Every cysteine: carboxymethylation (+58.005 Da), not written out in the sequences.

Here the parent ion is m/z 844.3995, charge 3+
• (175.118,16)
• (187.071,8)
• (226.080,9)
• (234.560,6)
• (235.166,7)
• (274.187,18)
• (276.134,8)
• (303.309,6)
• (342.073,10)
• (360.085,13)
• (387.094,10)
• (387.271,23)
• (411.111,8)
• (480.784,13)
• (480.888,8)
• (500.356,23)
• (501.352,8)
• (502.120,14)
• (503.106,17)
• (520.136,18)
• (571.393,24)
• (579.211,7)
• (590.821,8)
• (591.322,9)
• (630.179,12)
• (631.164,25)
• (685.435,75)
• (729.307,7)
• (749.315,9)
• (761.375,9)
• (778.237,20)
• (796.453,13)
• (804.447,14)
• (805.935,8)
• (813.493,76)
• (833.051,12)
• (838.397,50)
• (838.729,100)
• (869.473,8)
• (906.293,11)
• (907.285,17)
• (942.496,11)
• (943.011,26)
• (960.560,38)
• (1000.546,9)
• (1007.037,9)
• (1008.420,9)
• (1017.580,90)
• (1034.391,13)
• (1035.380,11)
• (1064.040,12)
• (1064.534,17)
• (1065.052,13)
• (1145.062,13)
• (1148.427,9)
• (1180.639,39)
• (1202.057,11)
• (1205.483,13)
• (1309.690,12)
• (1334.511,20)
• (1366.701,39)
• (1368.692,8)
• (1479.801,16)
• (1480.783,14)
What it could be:
1. QN(deam)CDQFEKLGEYGFQNALIVR 95%
Modifications: deamidation on N2
Mass error: -1.3 ppm
Explained intensity: 80%
Species: Bos taurus
Measured neutral mass: 2530.177 Da
Identified fragments: 175.118 y1, 187.071 int. GE, 226.080 b2-H2O, 274.187 y2, 276.134 int. QF, 387.094 b3-H2O, 387.271 y3, 480.784 y8++, 500.356 y4, 502.120 b4-H2O, 503.106 b4-NH3, 520.136 b4, 571.393 y5, 590.821 y10++, 591.322 y10++ iso1, 630.179 b5-H2O, 631.164 b5-NH3, 685.435 y6, 778.237 b6-NH3, 804.447 y14++, 813.493 y7, 838.397 prec-H2O+++, 838.729 prec-NH3+++, 906.293 b7-H2O, 907.285 b7-NH3, 942.496 y16++, 960.560 y8, 1000.546 y9-NH3, 1017.580 y9, 1034.391 b8-H2O, 1035.380 b8-NH3, 1064.040 y18++, 1064.534 y18++ iso1, 1180.639 y10, 1202.057 y20++, 1205.483 b10-NH3, 1309.690 y11, 1334.511 b11-NH3, 1366.701 y12, 1479.801 y13

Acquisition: The origin of the sample is Homo sapiens. Recorded for this sample: strain: adipose-derived mesenchymal stromal cells; material: conditioned medium; treatment: none (resting); extract: proteins retained on 3 kDa filter. Proteolytic enzyme: trypsin. The spectra were recorded on Orbitrap Fusion.